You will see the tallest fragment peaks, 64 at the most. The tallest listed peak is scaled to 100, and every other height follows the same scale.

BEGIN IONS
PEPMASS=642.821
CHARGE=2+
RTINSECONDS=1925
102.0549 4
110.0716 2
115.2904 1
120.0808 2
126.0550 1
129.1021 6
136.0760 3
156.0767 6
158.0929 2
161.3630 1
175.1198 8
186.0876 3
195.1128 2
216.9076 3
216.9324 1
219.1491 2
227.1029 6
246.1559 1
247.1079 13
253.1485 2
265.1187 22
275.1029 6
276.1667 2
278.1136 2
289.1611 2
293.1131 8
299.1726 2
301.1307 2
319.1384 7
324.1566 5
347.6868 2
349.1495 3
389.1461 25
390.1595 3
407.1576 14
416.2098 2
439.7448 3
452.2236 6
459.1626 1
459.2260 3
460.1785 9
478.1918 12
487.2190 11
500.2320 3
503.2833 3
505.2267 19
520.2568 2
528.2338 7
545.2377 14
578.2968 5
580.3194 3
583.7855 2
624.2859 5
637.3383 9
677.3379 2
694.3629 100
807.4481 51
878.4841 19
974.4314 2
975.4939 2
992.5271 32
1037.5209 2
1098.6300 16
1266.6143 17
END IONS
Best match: EYNAIGGKYNR
Confidence: 99%
Modified residues: none
Chemical formula: C56H85N17O18
Calculated monoisotopic mass: 1283.6258 Da
Intensity explained: 67%
Bonds covered: 10 of 10
Source protein: Farnesyl pyrophosphate synthase (FDPS, P14324)
Location: 116-126
Species: Homo sapiens
Measured neutral mass: 1283.627 Da
Order taken from the database: none
What each peak is: 175.12 y1, 289.16 y2, 452.22 y3, 580.32 y4, 637.34 y5, 694.36 y6, 347.69 y6^2, 807.45 y7, 878.48 y8, 439.74 y8^2, 992.53 y9, 578.30 y10^2, 293.11 b2, 407.16 b3, 478.19 b4, 158.09 y1-NH3, 677.34 y6-NH3, 975.49 y9-NH3, 275.10 b2-H2O, 389.15 b3-H2O, 460.18 b4-H2O, 102.05 a1, 265.12 a2, 186.09 internal-NA, 278.11 internal-YN, 299.17 internal-NAI, 349.15 internal-YNA, 136.08 imm. Y

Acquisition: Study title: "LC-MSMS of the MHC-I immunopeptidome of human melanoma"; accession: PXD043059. organism=Homo sapiens. Conditions of this sample: extract: MHC class I immunoprecipitated peptides. The analysis was done without digesting the sample with a protease. Mass spectrometer used: orbitrap.